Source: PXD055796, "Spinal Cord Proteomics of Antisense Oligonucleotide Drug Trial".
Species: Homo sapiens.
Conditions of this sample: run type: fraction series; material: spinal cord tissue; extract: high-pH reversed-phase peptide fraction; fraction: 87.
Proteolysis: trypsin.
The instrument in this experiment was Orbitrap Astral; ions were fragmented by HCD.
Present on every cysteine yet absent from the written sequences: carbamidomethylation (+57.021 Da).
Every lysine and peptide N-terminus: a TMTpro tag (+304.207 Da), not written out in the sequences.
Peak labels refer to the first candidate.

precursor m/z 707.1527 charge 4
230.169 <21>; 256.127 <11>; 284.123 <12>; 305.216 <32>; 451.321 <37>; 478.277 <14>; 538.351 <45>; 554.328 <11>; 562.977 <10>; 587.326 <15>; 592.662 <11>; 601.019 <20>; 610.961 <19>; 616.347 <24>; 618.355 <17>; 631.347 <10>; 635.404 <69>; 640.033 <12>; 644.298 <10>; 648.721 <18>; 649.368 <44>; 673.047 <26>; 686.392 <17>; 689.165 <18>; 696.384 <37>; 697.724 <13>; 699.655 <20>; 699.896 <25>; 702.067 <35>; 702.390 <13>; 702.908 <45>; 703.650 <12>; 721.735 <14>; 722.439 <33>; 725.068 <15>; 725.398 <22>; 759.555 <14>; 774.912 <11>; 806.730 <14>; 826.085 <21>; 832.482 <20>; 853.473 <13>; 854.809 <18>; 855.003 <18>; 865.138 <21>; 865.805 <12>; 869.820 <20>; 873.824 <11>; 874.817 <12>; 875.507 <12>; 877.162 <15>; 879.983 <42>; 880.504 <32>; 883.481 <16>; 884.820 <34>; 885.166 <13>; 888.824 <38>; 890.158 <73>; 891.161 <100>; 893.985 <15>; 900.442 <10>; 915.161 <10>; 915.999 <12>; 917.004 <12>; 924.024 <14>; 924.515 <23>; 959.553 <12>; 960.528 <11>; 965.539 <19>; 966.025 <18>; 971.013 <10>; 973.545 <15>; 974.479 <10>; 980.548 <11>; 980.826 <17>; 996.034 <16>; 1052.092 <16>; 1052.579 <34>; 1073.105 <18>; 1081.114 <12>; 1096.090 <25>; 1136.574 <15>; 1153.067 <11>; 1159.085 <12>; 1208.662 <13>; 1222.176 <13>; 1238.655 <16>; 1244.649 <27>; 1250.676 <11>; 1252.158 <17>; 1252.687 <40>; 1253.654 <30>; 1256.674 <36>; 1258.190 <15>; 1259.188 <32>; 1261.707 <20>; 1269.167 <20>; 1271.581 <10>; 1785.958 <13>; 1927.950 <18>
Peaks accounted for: y(1) 451.321; y(2) 538.351; y(3) 635.404; y(4) 722.439; y(6) 880.504; y(10) 1250.676; b(12)^3+ 592.662; b(13)^2+ 924.024; b(13)^3+ 616.347; b(14)^2+ 973.545; b(14)^3+ 649.368; b(15)^3+ 673.047; b(16)^2+ 1052.579; b(16)^3+ 702.067; b(17)^2+ 1096.090; b(12)-NH3^2+ 879.983; parent-NH3^4+ 702.908; int PGE 284.123; tag ion 305.216
Proposed peptide: KGEAAAERPGEAAVASSPSK - moderate
Observed mass: 2824.582 Da